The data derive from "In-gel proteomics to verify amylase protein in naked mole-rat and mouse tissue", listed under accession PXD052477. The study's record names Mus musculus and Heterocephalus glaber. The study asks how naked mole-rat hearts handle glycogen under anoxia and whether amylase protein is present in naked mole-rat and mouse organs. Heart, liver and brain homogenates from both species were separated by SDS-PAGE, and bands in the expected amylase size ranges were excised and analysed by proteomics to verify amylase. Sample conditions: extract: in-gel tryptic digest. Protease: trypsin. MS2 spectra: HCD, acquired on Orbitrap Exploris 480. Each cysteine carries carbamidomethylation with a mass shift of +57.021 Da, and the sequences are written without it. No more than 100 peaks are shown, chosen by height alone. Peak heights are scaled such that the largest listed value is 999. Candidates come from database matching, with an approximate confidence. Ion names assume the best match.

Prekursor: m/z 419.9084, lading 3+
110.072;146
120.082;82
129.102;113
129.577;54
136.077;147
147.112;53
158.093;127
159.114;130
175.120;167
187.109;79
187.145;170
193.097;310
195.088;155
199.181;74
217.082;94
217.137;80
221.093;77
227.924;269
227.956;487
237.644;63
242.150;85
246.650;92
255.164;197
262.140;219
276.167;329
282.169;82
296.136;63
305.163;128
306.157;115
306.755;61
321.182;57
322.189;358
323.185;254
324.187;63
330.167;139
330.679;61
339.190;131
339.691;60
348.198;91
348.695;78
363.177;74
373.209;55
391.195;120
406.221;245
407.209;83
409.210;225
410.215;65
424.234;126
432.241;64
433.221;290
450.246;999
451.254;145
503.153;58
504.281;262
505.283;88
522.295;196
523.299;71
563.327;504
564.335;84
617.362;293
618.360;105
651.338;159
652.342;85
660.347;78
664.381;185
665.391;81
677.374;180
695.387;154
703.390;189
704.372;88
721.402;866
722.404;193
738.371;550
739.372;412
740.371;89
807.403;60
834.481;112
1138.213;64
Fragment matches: 110.072 immonium H, 120.082 immonium F, 158.093 y1-NH3, 175.120 y1, 195.088 GH internal, 242.150 LQ internal, 282.169 y4(2+), 296.136 GHT internal, 305.163 y2-NH3, 306.157 b3-NH3, 322.189 y2, 323.185 b3, 324.187 b3 13C, 339.190 b7-H2O(2+), 339.691 b7-H2O(2+) 13C, 348.198 b7(2+), 373.209 TLGT internal, 406.221 b4-H2O, 407.209 b4-NH3, 424.234 b4, 432.241 y3-H2O, 433.221 y3-NH3, 450.246 y3, 563.327 y4, 564.335 y4 13C, 664.381 y5, 677.374 b7-H2O, 695.387 b7, 703.390 y6-H2O, 704.372 y6-NH3, 721.402 y6, 722.404 y6 13C, 834.481 y7
Likeliest peptide: KGHTLGTLQFR (confidence 0.99)
Modifications: none
Chemical formula: C56H92N18O15
Calculated monoisotopic mass: 1256.6990 Da
Mass error: +3.5 ppm
Share of listed intensity explained: 49%
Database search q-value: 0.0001
Neutral mass: 1256.703 Da